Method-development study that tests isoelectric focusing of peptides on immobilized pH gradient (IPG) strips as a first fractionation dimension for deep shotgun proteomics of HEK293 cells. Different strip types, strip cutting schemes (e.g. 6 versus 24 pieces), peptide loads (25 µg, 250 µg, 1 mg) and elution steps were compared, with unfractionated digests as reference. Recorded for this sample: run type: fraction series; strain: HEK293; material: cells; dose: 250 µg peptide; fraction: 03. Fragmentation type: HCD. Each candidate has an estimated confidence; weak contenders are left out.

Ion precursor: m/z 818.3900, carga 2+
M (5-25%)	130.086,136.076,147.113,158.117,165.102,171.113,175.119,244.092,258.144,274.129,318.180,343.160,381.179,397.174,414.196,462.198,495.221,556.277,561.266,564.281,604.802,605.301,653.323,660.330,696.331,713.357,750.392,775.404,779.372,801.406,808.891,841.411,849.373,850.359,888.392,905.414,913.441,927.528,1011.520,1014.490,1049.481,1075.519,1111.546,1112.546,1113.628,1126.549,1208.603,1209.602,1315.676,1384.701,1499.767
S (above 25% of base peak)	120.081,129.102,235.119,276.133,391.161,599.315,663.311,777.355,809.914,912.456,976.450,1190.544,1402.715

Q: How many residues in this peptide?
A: The peptide is 15 residues long.

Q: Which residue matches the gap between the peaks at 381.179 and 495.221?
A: Difference 114.042, in line with asparagine (N) (residue mass 114.043).

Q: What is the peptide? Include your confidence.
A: VAFQDVAQNPANM(+15.99)SK (near certain, 99%)

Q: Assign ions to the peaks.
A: 120.081 immonium F, 129.102 y1-H2O, 130.086 y1-NH3, 147.113 y1, 171.113 b2, 318.180 b3, 343.160 int QDV, 381.179 y3, 391.161 int FQD, 414.196 int QDVA, 462.198 int AFQD, 495.221 y4, 561.266 b5, 599.315 y6-CH4SO, 660.330 b6, 663.311 y6, 713.357 b7-H2O, 777.355 y7, 841.411 b8-H2O, 888.392 y8-NH3, 905.414 y8, 912.456 y9-CH4SO, 976.450 y9, 1011.520 y10-CH4SO, 1075.519 y10, 1126.549 y11-CH4SO, 1190.544 y11
Looks chimeric with: HPSSDSVAQTPELLR, 2+, precursor 818.92. Ions: 175.119 y1, 235.119 b2, 927.528 y8, 1113.628 y10, 1315.676 y12, 1402.715 y13, 1499.767 y14